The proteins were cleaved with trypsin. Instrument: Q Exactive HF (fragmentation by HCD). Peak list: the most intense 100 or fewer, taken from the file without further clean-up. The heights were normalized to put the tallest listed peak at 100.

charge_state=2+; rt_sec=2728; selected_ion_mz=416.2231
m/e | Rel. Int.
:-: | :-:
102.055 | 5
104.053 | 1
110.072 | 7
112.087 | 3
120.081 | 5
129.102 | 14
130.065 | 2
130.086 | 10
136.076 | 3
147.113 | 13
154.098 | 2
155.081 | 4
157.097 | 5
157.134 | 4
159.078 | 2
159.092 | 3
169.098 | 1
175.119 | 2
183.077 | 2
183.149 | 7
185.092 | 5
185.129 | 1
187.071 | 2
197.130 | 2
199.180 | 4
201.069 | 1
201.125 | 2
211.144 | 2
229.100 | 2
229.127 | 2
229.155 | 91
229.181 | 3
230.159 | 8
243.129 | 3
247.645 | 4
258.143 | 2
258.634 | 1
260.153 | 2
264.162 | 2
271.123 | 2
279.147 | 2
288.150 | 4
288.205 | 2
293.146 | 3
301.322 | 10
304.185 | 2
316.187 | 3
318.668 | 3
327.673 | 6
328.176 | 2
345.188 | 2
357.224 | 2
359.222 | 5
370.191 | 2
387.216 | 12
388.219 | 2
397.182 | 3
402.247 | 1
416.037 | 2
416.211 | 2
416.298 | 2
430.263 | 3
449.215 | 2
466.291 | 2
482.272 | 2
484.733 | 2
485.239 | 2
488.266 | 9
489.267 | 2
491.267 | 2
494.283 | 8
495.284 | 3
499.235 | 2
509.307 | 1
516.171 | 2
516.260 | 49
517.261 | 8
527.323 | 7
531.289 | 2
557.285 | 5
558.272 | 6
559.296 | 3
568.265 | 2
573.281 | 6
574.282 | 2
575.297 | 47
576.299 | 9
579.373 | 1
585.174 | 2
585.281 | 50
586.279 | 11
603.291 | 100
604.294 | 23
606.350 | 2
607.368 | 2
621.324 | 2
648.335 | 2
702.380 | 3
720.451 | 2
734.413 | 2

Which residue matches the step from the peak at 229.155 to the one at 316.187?
It works out to 87.032, which fits serine (S) (residue mass 87.032).

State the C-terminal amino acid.
The residue is leucine or isoleucine (L/I).

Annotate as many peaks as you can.
229.155 (y2), 316.187 (y3), 288.150 (b2), 387.216 (b3), 516.260 (b4), 258.634 (b4^2), 603.291 (b5), 211.144 (y2-H2O), 271.123 (b2-NH3), 370.191 (b3-NH3), 499.235 (b4-NH3), 585.281 (b5-H2O), 293.146 (b5-H2O^2), 260.153 (a2), 359.222 (a3), 488.266 (a4), 575.297 (a5), 157.097 (int. SP-CO), 185.092 (int. SP), 102.055 (immonium E), 104.053 (immonium M), 112.087 (immonium R-NH3), 230.159 (y2 M+1), 388.219 (b3 M+1), 489.267 (a4 M+1), 517.261 (b4 M+1), 576.299 (a5 M+1), 586.279 (b5-H2O M+1), 604.294 (b5 M+1)

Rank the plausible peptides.
RMVESPL [good]